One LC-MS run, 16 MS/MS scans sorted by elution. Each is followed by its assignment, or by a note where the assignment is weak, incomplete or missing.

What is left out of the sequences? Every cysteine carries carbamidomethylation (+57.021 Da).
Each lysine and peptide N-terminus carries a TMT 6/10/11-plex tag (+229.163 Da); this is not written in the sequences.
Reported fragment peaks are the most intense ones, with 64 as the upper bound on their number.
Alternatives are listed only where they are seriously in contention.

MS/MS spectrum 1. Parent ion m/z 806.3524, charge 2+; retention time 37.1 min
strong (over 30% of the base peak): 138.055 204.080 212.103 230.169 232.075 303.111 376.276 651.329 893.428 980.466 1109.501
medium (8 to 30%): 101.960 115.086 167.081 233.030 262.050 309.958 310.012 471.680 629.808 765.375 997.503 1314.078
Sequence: unassigned
Neutral mass: 1610.690 Da

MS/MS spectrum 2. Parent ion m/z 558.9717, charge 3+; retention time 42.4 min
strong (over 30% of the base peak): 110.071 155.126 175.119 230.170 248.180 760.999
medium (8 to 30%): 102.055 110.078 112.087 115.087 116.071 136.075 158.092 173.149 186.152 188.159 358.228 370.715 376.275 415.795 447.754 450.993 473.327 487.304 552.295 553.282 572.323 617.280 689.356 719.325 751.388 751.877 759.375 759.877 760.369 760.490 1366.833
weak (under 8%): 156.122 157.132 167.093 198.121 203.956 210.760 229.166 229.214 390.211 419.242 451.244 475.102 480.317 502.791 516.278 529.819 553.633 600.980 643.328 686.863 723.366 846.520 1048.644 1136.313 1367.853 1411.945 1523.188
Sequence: QVDKEGPCQR
Estimated confidence: 0.70
Next best: other (prob. 0.30)
Neutral mass: 1673.893 Da
Explained peaks: y1 (175.12) | y5 (617.28) | y7++ (552.30) | b1 (358.23) | b3 (572.32) | b5++ (529.82) | b8++ (686.86) | y1-NH3 (158.09) | imm. E (102.06) | imm. R-NH3 (112.09) | tag ion (230.17)

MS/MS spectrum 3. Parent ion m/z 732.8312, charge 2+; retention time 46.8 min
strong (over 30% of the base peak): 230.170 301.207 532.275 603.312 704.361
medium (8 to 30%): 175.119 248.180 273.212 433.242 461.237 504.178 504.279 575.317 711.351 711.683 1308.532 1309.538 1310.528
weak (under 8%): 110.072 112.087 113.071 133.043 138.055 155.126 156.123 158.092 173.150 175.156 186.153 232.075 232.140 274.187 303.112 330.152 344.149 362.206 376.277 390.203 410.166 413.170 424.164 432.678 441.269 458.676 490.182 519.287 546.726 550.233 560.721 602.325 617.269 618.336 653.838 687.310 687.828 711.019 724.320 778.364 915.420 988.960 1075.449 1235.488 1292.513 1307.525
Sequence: CCHCCLLGR
Estimated confidence: 0.90
Next best: -
Theoretical neutral mass: 1463.6457 Da | Neutral mass: 1463.648 Da
Explained peaks: y1 (175.12) | y2 (232.14) | y5 (618.34) | y6 (778.36) | y7 (915.42) | y8 (1075.45) | b1 (390.20) | b2 (550.23) | b4++ (424.16) | b5++ (504.18) | b6++ (560.72) | b7++ (617.27) | y1-NH3 (158.09) | a1 (362.21) | p-NH3++ (724.32) | imm. H (110.07) | imm. R-NH3 (112.09) | imm. C(cam) (133.04) | tag ion (230.17)

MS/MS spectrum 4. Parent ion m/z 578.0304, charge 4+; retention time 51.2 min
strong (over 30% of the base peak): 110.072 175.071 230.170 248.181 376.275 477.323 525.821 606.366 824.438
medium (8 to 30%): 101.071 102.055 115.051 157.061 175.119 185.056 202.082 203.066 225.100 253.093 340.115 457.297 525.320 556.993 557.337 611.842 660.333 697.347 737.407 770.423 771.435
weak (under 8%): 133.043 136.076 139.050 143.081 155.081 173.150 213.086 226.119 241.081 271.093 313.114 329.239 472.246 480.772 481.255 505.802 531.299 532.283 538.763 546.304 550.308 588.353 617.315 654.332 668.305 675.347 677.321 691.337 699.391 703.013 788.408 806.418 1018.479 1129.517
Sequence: DSQETSQLDDHSMETK
Estimated confidence: 0.90
Next best: -
Theoretical neutral mass: 2308.0895 Da | Neutral mass: 2308.092 Da
Explained peaks: y1 (376.28) | y2 (477.32) | y3 (606.37) | y4 (737.41) | y5 (824.44) | y6++ (481.26) | y7++ (538.76) | y3-H2O (588.35) | y6-H2O++ (472.25) | imm. Q (101.07) | imm. E (102.06) | imm. H (110.07) | tag ion (230.17)

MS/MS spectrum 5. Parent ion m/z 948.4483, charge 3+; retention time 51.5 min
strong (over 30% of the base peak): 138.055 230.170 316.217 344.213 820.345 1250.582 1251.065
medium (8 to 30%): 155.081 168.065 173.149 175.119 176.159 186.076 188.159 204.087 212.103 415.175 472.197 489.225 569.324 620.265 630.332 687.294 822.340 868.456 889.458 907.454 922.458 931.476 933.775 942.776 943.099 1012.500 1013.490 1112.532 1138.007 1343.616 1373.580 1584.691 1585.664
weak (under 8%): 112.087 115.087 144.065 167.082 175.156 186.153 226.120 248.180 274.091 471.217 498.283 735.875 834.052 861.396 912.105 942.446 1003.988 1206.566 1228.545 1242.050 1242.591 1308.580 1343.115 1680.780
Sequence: NPGASTTTSGRPNPGGVQDAEMGPCR
Estimated confidence: 0.90
Next best: -
Theoretical neutral mass: 2842.3289 Da | Neutral mass: 2842.323 Da
Explained peaks: y1 (175.12) | y4 (489.23) | y5 (620.27) | y7 (820.35) | y13 (1373.58) | y13++ (687.29) | y15 (1584.69) | y22++ (1138.01) | y25++ (1250.58) | y25+++ (834.05) | b1 (344.21) | b3 (498.28) | b4 (569.32) | b11++ (630.33) | b13++ (735.88) | b19++ (1012.50) | b21++ (1112.53) | b23++ (1206.57) | y3-NH3 (415.18) | y4-NH3 (472.20) | y25-NH3++ (1242.05) | b19-NH3++ (1003.99) | a1 (316.22) | p-H2O+++ (942.45) | p-NH3+++ (942.78) | int. PG (155.08) | int. PN (212.10) | int. PGA (226.12) | imm. R-NH3 (112.09) | tag ion (230.17)

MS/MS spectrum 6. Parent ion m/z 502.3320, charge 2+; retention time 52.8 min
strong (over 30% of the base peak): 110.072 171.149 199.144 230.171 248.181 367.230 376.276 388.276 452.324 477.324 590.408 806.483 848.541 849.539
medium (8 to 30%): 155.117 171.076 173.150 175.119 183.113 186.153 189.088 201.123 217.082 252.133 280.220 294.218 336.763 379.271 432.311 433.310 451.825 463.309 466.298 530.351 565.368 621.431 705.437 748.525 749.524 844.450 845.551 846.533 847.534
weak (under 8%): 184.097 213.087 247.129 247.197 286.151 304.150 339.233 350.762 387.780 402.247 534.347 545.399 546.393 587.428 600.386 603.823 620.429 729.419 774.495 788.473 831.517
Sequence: no reliable match
Neutral mass: 1002.649 Da

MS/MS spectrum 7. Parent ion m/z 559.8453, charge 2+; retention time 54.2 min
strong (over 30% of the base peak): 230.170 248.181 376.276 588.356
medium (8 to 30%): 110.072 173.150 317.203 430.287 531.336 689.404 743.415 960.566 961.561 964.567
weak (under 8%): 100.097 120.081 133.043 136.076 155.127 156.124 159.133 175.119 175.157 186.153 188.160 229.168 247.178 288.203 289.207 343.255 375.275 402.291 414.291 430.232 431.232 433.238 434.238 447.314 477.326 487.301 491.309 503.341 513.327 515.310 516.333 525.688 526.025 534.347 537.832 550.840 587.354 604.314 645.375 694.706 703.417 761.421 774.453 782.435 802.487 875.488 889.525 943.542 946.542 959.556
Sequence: no reliable match
Neutral mass: 1117.676 Da

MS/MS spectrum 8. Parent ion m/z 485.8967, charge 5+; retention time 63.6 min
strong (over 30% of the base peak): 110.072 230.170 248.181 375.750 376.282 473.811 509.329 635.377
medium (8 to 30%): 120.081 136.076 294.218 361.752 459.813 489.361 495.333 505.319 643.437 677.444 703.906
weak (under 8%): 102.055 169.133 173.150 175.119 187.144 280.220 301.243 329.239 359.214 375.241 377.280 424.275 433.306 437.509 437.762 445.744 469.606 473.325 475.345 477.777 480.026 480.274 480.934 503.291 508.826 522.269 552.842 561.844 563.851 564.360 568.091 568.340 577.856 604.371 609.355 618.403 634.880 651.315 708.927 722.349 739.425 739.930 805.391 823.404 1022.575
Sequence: no reliable match
Neutral mass: 2424.447 Da

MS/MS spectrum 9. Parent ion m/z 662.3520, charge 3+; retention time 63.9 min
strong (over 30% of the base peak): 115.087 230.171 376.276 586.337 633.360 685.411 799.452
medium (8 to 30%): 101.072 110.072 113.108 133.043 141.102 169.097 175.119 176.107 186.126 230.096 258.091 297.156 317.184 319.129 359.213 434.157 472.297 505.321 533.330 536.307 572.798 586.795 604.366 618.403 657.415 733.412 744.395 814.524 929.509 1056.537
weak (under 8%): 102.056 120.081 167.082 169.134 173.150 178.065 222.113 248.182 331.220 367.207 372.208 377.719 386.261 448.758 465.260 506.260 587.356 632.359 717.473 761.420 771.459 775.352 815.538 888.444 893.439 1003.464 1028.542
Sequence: ELNVNPCPAQPCK
Estimated confidence: 0.99
Next best: -
Theoretical neutral mass: 1984.0276 Da | Neutral mass: 1984.034 Da
Explained peaks: y1 (376.28) | y2 (536.31) | y3 (633.36) | y3++ (317.18) | y4 (761.42) | y6 (929.51) | y6++ (465.26) | b1 (359.21) | b2 (472.30) | b3 (586.34) | b4 (685.41) | b5 (799.45) | b7 (1056.54) | y4-NH3 (744.40) | a1 (331.22) | a4 (657.42) | a5 (771.46) | a7 (1028.54) | int. PA-CO (141.10) | int. PA (169.10) | int. PC-CO (230.10) | int. PC (258.09) | int. PAQ (297.16) | imm. Q (101.07) | imm. E (102.06) | imm. C(cam) (133.04) | tag ion (230.17)

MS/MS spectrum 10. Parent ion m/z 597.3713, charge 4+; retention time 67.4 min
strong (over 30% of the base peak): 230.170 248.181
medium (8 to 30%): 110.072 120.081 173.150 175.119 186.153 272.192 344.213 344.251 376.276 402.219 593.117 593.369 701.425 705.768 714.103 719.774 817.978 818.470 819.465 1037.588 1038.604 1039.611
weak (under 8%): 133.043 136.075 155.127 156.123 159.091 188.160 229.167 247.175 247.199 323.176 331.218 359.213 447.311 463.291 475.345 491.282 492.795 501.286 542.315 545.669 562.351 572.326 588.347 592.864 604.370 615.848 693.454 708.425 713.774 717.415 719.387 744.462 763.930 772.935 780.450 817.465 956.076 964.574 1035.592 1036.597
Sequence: no peptide assigned
Neutral mass: 2385.456 Da

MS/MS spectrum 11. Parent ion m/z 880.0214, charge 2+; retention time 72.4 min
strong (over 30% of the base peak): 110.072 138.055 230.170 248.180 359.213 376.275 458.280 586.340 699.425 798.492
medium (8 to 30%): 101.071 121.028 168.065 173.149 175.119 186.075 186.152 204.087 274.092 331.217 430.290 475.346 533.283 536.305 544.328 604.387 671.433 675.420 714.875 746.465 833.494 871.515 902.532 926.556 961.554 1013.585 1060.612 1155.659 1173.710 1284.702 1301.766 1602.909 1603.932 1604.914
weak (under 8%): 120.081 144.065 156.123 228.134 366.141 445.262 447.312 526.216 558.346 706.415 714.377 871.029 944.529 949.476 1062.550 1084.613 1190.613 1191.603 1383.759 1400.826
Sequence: EVQLVQSAAEVK
Estimated confidence: 0.99
Next best: -
Theoretical neutral mass: 1758.0293 Da | Neutral mass: 1758.028 Da
Explained peaks: y1 (376.28) | y2 (475.35) | y3 (604.39) | y4 (675.42) | y5 (746.47) | y6 (833.49) | y7 (961.55) | y8 (1060.61) | y9 (1173.71) | y10 (1301.77) | y11 (1400.83) | b1 (359.21) | b2 (458.28) | b3 (586.34) | b4 (699.43) | b5 (798.49) | b6 (926.56) | b7 (1013.59) | b8 (1084.61) | b9 (1155.66) | b10 (1284.70) | b11 (1383.76) | y7-NH3 (944.53) | a1 (331.22) | a2 (430.29) | a3 (558.35) | a4 (671.43) | p-H2O++ (871.03) | p-NH3++ (871.52) | int. VQ (228.13) | imm. Q (101.07) | tag ion (230.17)

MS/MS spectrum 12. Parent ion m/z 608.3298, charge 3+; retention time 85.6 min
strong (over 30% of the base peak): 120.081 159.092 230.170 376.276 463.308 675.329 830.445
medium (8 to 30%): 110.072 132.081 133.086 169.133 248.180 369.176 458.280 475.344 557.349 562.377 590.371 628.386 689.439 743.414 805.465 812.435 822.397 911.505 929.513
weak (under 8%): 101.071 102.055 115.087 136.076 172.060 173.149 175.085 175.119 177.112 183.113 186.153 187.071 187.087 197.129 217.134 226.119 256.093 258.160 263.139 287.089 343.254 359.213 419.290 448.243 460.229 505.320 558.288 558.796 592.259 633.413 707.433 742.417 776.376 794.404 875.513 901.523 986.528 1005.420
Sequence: GSWDFPVGDAVSK
Estimated confidence: 0.99
Next best: -
Theoretical neutral mass: 1821.9667 Da | Neutral mass: 1821.968 Da
Explained peaks: y1 (376.28) | y2 (463.31) | y3 (562.38) | y4 (633.41) | y6 (805.47) | b4 (675.33) | b5 (822.40) | a5 (794.40) | int. PVGD (369.18) | imm. F (120.08) | imm. W (159.09) | tag ion (230.17)

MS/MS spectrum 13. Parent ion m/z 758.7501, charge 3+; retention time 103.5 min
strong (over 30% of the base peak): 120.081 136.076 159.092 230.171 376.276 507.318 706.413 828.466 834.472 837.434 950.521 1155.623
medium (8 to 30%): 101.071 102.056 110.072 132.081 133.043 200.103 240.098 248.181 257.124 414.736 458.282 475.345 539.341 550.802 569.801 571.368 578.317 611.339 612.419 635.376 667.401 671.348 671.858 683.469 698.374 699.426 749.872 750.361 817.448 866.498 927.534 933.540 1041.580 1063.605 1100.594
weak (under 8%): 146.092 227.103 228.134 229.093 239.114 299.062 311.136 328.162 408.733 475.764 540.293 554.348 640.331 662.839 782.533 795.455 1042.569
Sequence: LDLQEVNNWVQAQMK
Estimated confidence: 0.99
Next best: -
Theoretical neutral mass: 2273.2244 Da | Neutral mass: 2273.228 Da
Explained peaks: y1 (376.28) | y2 (507.32) | y3 (635.38) | y4 (706.41) | y5 (834.47) | y6 (933.54) | b2 (458.28) | b3 (571.37) | b4 (699.43) | b5 (828.47) | b6 (927.53) | b7 (1041.58) | b8 (1155.62) | y5-NH3 (817.45) | int. QA (200.10) | int. VQ (228.13) | int. NN (229.09) | int. VNN (328.16) | imm. Q (101.07) | imm. E (102.06) | imm. W (159.09) | tag ion (230.17)

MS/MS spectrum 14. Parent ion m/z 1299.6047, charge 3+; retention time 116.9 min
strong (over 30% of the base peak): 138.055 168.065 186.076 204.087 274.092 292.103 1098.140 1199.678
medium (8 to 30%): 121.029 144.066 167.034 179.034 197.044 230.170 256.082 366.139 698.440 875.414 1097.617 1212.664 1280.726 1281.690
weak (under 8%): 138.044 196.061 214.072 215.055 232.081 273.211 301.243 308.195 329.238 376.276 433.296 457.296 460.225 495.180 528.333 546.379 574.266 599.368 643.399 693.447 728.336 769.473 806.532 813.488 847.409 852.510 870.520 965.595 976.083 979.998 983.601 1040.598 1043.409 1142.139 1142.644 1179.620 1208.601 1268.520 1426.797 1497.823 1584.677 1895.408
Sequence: no peptide assigned
Neutral mass: 3895.792 Da

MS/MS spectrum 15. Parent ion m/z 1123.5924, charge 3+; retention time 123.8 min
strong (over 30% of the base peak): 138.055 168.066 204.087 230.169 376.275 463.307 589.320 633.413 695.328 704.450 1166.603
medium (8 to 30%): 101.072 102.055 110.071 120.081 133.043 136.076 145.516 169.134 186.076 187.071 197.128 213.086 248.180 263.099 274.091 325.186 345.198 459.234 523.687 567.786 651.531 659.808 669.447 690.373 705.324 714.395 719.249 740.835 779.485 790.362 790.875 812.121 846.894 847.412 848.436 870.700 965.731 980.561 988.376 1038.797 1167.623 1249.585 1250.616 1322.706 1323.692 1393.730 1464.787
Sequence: not identified
Neutral mass: 3367.755 Da

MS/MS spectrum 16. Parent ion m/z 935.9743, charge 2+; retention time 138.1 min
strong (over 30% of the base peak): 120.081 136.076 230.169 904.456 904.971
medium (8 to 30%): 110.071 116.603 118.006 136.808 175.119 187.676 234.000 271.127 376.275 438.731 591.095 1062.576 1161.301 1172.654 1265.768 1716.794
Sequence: unknown
Neutral mass: 1869.934 Da

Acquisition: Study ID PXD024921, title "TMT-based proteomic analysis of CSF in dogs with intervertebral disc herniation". Taxonomy: Canis lupus familiaris. CSF proteins (35 µg) reduced, alkylated, acetone-precipitated, trypsin-digested, TMT 10-plex labelled with pooled internal standard (131); nano-LC on 50 cm PepMap C18, 120 min gradient, Q Exactive Plus positive DDA Top8. The sample: material: cerebrospinal fluid; multiplexed groups: intervertebral disc herniation and healthy control, with pooled internal standard. Proteins were digested with trypsin. Instrument for these spectra: Q Exactive Plus.